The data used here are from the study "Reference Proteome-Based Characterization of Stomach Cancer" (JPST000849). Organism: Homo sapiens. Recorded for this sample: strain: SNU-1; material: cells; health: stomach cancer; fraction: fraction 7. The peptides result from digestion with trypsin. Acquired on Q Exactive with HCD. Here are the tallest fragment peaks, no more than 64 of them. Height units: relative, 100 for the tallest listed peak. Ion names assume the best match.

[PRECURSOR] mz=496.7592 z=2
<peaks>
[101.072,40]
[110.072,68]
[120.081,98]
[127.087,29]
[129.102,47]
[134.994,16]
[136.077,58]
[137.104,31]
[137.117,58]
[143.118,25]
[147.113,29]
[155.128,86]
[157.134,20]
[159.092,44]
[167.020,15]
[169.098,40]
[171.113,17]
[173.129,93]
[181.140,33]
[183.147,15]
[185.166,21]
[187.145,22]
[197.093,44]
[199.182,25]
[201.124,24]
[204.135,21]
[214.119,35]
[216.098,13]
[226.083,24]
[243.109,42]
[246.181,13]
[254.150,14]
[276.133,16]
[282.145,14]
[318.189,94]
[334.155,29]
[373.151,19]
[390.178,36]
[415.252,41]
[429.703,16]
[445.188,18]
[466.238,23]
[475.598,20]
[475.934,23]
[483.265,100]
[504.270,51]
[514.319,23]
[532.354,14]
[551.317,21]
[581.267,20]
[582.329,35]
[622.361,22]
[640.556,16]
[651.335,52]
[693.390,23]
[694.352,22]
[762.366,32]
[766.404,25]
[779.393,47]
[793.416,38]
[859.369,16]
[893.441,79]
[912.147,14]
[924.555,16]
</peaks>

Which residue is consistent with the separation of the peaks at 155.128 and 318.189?
Observed 163.061, residue mass 163.063, matched to tyrosine (Y).

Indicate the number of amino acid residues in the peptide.
Number of residues: 7.

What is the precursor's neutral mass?
991.504 Da, found by subtracting 1.00728 from the m/z and multiplying the difference by 2.

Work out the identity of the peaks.
155.128: y1 +K(+8.01), 318.189: y2 +Y, 504.270: y3 +W, 651.335: y4 +F, 779.393: y5 +Q, 893.441: y6 +N, 214.119: b2 +VN, 137.117: y1-H2O, 762.366: y5-NH3, 197.093: b2-NH3, 390.178: internal NQF, 101.072: imm Q, 120.081: imm F, 136.077: imm Y, 159.092: imm W

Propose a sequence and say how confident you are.
VNQFWYK(+8.01) (0.99)

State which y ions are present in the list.
y1, y2, y3, y4, y5 and y6.